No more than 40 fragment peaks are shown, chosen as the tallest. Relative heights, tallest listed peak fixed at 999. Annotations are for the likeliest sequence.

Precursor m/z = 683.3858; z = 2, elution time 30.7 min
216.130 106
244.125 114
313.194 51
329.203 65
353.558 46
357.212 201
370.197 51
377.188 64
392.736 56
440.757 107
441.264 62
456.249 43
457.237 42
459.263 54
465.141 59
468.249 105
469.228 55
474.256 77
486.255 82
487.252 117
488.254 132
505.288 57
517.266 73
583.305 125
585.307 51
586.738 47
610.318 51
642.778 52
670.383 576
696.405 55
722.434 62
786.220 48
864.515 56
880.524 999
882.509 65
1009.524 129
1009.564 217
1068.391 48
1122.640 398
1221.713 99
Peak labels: 244.125 is b2, 357.212 is b3, 456.249 is y4-H2O, 457.237 is y4-NH3, 468.249 is b4-H2O, 486.255 is b4, 505.288 is y9++, 583.305 is b5, 670.383 is y6, 880.524 is y8, 1009.564 is y9, 1122.640 is y10, 1221.713 is y11
Peptide call: (+57.02)-SVIEPLPVTPTR [leaning, 80%]

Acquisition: The sample is from Rattus norvegicus. Protein digestion was performed with trypsin. Spectra from timsTOF Pro.